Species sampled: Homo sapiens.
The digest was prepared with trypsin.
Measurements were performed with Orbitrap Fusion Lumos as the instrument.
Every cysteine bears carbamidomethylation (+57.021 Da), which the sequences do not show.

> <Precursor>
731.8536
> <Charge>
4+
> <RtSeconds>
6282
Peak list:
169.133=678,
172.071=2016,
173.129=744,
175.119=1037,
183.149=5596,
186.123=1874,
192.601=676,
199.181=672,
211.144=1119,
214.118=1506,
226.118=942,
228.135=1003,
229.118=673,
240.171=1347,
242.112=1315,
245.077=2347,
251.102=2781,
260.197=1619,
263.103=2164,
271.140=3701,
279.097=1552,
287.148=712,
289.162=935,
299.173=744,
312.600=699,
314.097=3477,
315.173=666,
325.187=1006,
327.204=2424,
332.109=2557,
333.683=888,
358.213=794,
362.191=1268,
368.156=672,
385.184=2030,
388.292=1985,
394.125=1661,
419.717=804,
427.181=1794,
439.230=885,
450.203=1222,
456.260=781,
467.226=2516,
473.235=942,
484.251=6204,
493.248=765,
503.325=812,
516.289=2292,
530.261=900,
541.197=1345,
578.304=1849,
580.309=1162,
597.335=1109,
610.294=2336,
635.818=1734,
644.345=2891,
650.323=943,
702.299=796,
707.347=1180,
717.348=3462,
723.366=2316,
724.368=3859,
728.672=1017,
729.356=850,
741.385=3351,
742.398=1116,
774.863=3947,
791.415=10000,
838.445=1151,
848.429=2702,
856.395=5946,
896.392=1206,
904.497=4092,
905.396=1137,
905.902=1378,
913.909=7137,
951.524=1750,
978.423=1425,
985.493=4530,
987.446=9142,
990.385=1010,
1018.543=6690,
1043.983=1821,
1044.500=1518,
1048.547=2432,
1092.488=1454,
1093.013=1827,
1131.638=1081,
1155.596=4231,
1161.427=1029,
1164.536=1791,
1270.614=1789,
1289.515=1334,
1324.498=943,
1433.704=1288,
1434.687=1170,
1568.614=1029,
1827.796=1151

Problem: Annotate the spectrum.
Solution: 260.20 -> y2 +IK | 388.29 -> y3 +K | 848.43 -> y7 | 985.49 -> y8 +H | 493.25 -> y8(2+) | 1155.60 -> y10 +GL | 578.30 -> y10(2+) | 1270.61 -> y11 +D | 635.82 -> y11(2+) | 1433.70 -> y12 +Y | 717.35 -> y12(2+) | 774.86 -> y13(2+) +D | 856.40 -> y14(2+) +Y | 913.91 -> y15(2+) +D | 987.45 -> y16(2+) +F | 1043.98 -> y17(2+) +I | 728.67 -> y18(3+) +P | 1164.54 -> y20(2+) +SG | 172.07 -> b2 +NG | 271.14 -> b3 +V | 385.18 -> b4 +N | 484.25 -> b5 +V | 597.34 -> b6 +I | 741.39 -> b8 +SG | 838.45 -> b9 +P | 951.52 -> b10 +I | 905.40 -> y15-NH3(2+) | 368.16 -> b4-NH3 | 467.23 -> b5-NH3 | 580.31 -> b6-NH3 | 724.37 -> b8-NH3 | 456.26 -> a5 | 183.15 -> internal PI-CO | 186.12 -> internal VN-CO | 211.14 -> internal PI | 214.12 -> internal VN | 242.11 -> internal SGP | 245.08 -> internal ED | 251.10 -> internal DY-CO | 263.10 -> internal FD | 279.10 -> internal DY | 327.20 -> internal NVI | 358.21 -> internal PIF | 394.13 -> internal DYD | 541.20 -> internal FDYD | 905.90 -> y15-NH3(2+)+i

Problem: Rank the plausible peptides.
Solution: NGVNVISGPIFDYDYDGLHDTEDKIK
Chance of being right: 99%
Lower-ranked matches: nothing close

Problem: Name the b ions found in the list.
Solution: b2, b3, b4, b5, b6, b8, b9 and b10.

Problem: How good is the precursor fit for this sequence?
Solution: A theoretical m/z of 731.8542 puts the error at -0.8 ppm.